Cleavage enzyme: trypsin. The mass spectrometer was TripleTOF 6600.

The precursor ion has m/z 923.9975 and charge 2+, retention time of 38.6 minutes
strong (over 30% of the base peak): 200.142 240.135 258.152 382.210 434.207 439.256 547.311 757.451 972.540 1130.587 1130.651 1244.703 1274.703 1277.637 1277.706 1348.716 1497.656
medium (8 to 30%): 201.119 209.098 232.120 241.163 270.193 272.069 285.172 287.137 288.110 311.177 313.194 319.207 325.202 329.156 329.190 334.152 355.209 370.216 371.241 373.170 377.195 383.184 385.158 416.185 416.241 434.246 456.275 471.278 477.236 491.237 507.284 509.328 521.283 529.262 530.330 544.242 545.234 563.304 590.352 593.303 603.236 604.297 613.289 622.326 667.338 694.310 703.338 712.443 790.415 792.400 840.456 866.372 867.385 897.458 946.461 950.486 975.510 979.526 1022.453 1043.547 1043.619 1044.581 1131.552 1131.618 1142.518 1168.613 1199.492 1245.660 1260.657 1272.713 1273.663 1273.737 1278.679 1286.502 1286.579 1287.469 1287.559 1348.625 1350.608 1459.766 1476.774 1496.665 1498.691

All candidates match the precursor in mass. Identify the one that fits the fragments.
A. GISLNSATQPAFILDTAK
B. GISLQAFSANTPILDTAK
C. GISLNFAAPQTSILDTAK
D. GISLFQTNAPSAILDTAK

B = GISLQAFSANTPILDTAK.

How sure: near certain
Fragment assignments: y2-H2O = 200.142, y2-NH3 = 201.119, b3-H2O = 240.135, b3 = 258.152, internal ANT = 287.137, internal LQA = 313.194, y3 = 319.207, b4 = 371.241, internal QAFS = 434.207, internal PILD = 439.256, y5 = 547.311, y7 = 757.451, y8-H2O = 840.456, y9 = 972.540, y10 = 1043.547, y11 = 1130.587, y12-NH3 = 1260.657, y12 = 1277.706, y13 = 1348.716, y14-NH3 = 1459.766, y14 = 1476.774